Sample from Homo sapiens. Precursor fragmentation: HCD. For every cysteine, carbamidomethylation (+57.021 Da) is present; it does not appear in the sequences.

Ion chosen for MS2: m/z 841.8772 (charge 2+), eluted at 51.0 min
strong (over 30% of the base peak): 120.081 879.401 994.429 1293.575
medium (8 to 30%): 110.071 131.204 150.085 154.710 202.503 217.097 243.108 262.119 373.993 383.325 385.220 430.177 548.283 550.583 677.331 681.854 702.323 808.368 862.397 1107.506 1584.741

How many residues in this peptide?
14 residues.

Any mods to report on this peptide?
The answer is no.

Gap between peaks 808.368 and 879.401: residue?
That is a gap of 71.033, so it matches alanine (A) (residue mass 71.037).

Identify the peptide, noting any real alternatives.
FNQGELDAMEYHTK
Probability: 0.99
Other candidates: n/a

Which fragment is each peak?
110.071 -> H immonium, 120.081 -> F immonium, 243.108 -> internal-NQ, 262.119 -> b2, 385.220 -> y3, 430.177 -> b4-NH3, 548.283 -> y4, 677.331 -> y5, 702.323 -> y12-H2O(2+), 808.368 -> y6, 879.401 -> y7, 994.429 -> y8, 1107.506 -> y9, 1293.575 -> y11

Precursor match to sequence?
Calculated m/z: 841.8776; error: -0.5 ppm.

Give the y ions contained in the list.
y3, y4, y5, y6, y7, y8, y9 and y11.

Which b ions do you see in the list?
b2.

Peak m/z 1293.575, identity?
Ion y11 is the peak at m/z 1293.575: the last 11 residues (GELDAMEYHTK), charge 1+.